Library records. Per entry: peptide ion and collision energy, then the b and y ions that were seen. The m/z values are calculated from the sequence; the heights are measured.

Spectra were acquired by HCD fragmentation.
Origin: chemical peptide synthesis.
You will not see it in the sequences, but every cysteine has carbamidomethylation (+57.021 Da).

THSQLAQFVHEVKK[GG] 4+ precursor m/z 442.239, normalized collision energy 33
131.081=8 "y1²⁺"
227.606=5 "b4²⁺"
239.114=59 "b2"
261.156=35 "y1"
284.148=5 "b5²⁺"
319.666=3 "b6²⁺"
326.146=24 "b3"
377.714=54 "y5²⁺"
389.251=28 "y2"
427.248=8 "y6²⁺"
454.204=100 "b4"
488.319=22 "y3"
500.782=12 "y7²⁺"
564.812=7 "y8²⁺"
567.289=56 "b5"
575.294=4 "b10²⁺"
600.330=19 "y9²⁺"
617.362=23 "y4"
638.326=12 "b6"
754.421=44 "y5"
766.384=5 "b7"
853.489=14 "y6"
1000.557=8 "y7"

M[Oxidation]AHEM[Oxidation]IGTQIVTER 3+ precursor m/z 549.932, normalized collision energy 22
175.119=4 "y1"
252.642=5 "y4²⁺"
304.162=4 "y2"
309.184=6 "y5²⁺"
316.612=3 "b5²⁺"
356.139=1 "b3"
373.154=3 "b6²⁺"
373.214=7 "y6²⁺"
401.665=16 "b7²⁺"
405.209=37 "y3"
423.738=6 "y7²⁺"
452.189=23 "b8²⁺"
452.248=1 "y8²⁺"
504.278=100 "y4"
516.218=28 "b9²⁺"
572.760=23 "b10²⁺"
617.362=59 "y5"
622.294=3 "b11²⁺"
632.217=8 "b5"
745.301=8 "b6"
745.420=21 "y6"
802.322=14 "b7"
846.468=9 "y7"
1031.428=18 "b9"
1144.513=2 "b10"

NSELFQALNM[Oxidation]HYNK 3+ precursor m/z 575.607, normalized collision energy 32
147.113=34 "y1"
202.082=79 "b2"
261.156=59 "y2"
331.125=47 "b3"
424.219=35 "y3"
468.224=7 "y7²⁺"
503.742=29 "y8²⁺"
561.278=34 "y4"
567.772=25 "y9²⁺"
641.306=59 "y10²⁺"
697.848=41 "y11²⁺"
708.313=12 "y5"
719.336=11 "b6"
762.369=28 "y12²⁺"
822.356=55 "y6"
935.440=56 "y7"
1006.477=100 "y8"
1134.536=12 "y9"
1281.604=12 "y10"

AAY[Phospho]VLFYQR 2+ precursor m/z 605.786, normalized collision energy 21
143.081=12 "b2"
175.119=12 "y1"
303.178=18 "y2"
386.111=43 "b3"
466.241=57 "y3"
485.180=54 "b4"
534.749=8 "y7²⁺"
570.268=26 "y8²⁺"
598.264=62 "b5"
613.309=100 "y4"
726.393=56 "y5"
745.332=30 "b6"
825.462=28 "y6"
908.395=8 "b7"
1036.454=10 "b8"
1068.491=28 "y7"

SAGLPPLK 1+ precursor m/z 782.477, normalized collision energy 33
147.113=1 "y1"
216.098=7 "b3"
260.197=2 "y2"
329.182=3 "b4"
357.250=12 "y3"
426.235=3 "b5"
454.302=100 "y4"
523.287=1 "b6"
624.408=2 "y6"
636.372=1 "b7"

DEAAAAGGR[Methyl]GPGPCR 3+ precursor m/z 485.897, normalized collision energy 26
245.077=33 "b2"
316.114=21 "b3"
387.151=8 "b4"
435.722=3 "y8²⁺"
458.188=3 "b5"
464.233=28 "y9²⁺"
499.751=46 "y10²⁺"
535.270=75 "y11²⁺"
570.788=73 "y12²⁺"
606.307=100 "y13²⁺"

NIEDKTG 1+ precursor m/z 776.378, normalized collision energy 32
228.134=100 "b2"
305.182=77 "y3"
357.177=45 "b3"
420.209=41 "y4"
472.204=31 "b4"
549.251=44 "y5"
600.299=25 "b5"
701.346=69 "b6"

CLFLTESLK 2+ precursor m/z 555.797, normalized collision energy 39
147.113=54 "y1"
260.197=33 "y2"
274.122=62 "b2"
347.229=67 "y3"
421.190=38 "b3"
476.271=29 "y4"
577.319=71 "y5"
690.403=62 "y6"
837.472=100 "y7"
950.556=12 "y8"

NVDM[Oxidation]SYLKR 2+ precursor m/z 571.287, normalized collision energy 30
175.119=32 "y1"
214.119=36 "b2"
303.214=9 "y2"
329.146=12 "b3"
407.218=13 "y6²⁺"
416.298=11 "y3"
464.731=40 "y7²⁺"
476.181=3 "b4"
514.266=25 "y8²⁺"
579.361=9 "y4"
666.393=28 "y5"
813.429=23 "y6"
928.456=100 "y7"

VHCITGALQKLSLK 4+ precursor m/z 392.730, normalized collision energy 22
147.113=4 "y1"
237.135=5 "b2"
300.867=1 "y8³⁺"
306.152=25 "b5²⁺"
319.875=1 "y9³⁺"
347.229=4 "y3"
353.557=6 "y10³⁺"
358.737=3 "y6²⁺"
397.165=11 "b3"
415.279=17 "y7²⁺"
450.797=9 "y8²⁺"
460.313=4 "y4"
479.308=100 "y9²⁺"
490.282=5 "y13³⁺"
510.249=17 "b4"
529.832=37 "y10²⁺"
588.408=5 "y5"
668.318=2 "b6"
716.466=6 "y6"
829.551=3 "y7"

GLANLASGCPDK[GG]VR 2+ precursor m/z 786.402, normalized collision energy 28
171.113=9 "b2"
175.119=8 "y1"
242.150=9 "b3"
274.187=4 "y2"
356.193=15 "b4"
469.277=15 "b5"
516.325=8 "y3"
516.748=1 "y8²⁺"
540.314=8 "b6"
552.267=3 "y9²⁺"
608.809=4 "y10²⁺"
627.346=5 "b7"
631.352=1 "y4"
665.830=8 "y11²⁺"
684.367=2 "b8"
701.349=7 "y12²⁺"
728.405=45 "y5"
844.398=4 "b9"
888.436=15 "y6"
945.457=46 "y7"
1032.489=98 "y8"
1103.526=100 "y9"
1216.610=17 "y10"
1330.653=7 "y11"
1397.684=3 "b13"
1401.690=1 "y12"